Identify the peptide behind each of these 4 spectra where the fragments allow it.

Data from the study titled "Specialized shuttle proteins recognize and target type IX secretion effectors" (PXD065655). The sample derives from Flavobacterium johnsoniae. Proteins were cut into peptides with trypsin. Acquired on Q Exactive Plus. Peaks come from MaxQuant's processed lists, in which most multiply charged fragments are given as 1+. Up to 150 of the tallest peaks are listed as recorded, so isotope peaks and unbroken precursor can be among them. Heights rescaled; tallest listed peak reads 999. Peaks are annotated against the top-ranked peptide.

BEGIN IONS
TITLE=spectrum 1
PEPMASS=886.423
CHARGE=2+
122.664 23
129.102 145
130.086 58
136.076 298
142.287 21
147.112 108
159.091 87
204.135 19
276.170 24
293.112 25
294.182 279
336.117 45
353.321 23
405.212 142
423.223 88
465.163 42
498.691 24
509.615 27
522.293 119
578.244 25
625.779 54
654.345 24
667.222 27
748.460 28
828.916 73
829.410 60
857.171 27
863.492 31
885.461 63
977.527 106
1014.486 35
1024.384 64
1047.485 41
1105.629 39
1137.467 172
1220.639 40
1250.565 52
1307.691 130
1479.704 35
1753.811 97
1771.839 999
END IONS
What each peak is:
- 147.112: y1
- 294.182: y2
- 423.223: y3
- 522.293: y4
- 748.460: y6
- 863.492: y7
- 977.527: y8
- 1105.629: y9
- 1220.639: y10
- 1307.691: y11
- 654.345: y11²⁺
- 828.916: y14²⁺
- 336.117: b3
- 465.163: b4
- 667.222: b6
- 1024.384: b9
- 1137.467: b10
- 1250.565: b11
- 625.779: b11²⁺
- 129.102: y1-H2O
- 130.086: y1-NH3
- 276.170: y2-H2O
- 405.212: y3-H2O
- 1771.839: p
- 293.112: internal YE
- 136.076: immonium Y
- 829.410: y14²⁺ iso1
Call: DGYESDKNDIIVEFK (0.99)
Measured neutral mass: 1770.831 Da

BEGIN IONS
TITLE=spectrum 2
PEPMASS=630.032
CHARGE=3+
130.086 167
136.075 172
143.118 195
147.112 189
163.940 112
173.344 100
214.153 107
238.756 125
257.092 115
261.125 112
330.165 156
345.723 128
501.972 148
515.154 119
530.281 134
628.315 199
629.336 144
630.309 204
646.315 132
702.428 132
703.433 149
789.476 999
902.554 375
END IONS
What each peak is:
- 147.112: y1
- 702.428: y6
- 789.476: y7
- 902.554: y8
- 261.125: b2
- 646.315: b6
- 130.086: y1-NH3
- 628.315: b6-H2O
- 330.165: internal SEI
Call: M[Oxidation]IIGQSLGGLLSSEILLK (0.90)
Protein: Esterase (SAMN05444388_106116, A0A1M5Q0I7); Measured neutral mass: 1887.074 Da

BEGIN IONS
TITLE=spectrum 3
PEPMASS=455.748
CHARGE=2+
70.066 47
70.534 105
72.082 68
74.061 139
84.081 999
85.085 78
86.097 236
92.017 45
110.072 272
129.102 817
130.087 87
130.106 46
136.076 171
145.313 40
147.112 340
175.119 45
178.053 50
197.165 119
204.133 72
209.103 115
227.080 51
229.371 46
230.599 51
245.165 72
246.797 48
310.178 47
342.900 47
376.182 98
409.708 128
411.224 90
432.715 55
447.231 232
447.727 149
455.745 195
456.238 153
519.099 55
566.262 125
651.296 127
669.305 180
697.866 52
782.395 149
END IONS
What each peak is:
- 147.112: y1
- 310.178: y2
- 411.224: y3
- 669.305: y5
- 782.395: y6
- 129.102: y1-H2O
- 130.087: y1-NH3
- 651.296: y5-H2O
- 447.231: p-NH3²⁺
- 455.745: p²⁺
- 74.061: immonium T
- 84.081: immonium K-NH3
- 86.097: immonium L/I
- 136.076: immonium Y
- 85.085: immonium K-NH3 iso1
- 130.106: y1-H2O iso1
Call: KIEETYK (0.98)
Protein: GLPGLI family protein (Fjoh_0605, A5FMD5); Measured neutral mass: 909.481 Da

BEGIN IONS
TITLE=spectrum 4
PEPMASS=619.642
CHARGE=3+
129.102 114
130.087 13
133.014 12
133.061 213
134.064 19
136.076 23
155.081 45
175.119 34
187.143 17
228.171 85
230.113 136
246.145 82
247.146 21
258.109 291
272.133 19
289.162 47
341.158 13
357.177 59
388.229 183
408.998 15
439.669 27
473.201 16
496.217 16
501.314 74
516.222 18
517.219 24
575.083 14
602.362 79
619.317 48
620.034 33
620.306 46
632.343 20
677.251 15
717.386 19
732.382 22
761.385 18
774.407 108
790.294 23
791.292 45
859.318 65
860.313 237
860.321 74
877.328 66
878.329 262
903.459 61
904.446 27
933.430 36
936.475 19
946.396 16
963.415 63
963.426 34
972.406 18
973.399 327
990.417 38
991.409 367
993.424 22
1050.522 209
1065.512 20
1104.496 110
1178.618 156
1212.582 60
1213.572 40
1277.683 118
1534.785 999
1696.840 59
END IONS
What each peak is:
- 175.119: y1
- 991.409: y8
- 496.217: y8²⁺
- 973.399: y8-H2O
Call: KMGHVTIVNENMQEAR (0.60)
Measured neutral mass: 1855.904 Da